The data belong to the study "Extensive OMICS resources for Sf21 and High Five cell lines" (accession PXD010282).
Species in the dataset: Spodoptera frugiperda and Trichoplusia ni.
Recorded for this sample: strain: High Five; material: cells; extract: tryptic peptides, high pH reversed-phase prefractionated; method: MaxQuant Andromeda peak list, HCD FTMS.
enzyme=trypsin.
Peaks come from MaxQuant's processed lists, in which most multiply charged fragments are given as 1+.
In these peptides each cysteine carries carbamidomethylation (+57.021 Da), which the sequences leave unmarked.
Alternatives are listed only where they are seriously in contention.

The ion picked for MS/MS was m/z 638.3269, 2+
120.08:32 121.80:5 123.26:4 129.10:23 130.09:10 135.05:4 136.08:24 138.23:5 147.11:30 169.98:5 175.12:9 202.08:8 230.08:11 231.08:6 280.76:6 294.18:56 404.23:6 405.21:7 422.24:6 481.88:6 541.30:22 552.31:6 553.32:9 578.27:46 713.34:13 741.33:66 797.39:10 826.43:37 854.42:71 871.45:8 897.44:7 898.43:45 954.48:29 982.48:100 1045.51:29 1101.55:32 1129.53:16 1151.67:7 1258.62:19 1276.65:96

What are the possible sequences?
1. RGSYNYLQFK (high)

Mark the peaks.
| m/z | ion |
|---|---|
| 982.48 | b8 |
| 854.42 | b7 |
| 741.33 | b6 |
| 294.18 | y2 |
| 578.27 | b5 |
| 1101.55 | y9-H2O |
| 120.08 | immonium F |
| 147.11 | y1 |
| 1045.51 | y8-NH3 |
| 954.48 | a8 |
| 136.08 | immonium Y |
| 129.10 | y1-H2O |
| 1129.53 | b9 |
| 713.34 | a6 |
| 130.09 | y1-NH3 |
| 405.21 | y3-NH3 |
| 404.23 | y3-H2O |
| 422.24 | y3 |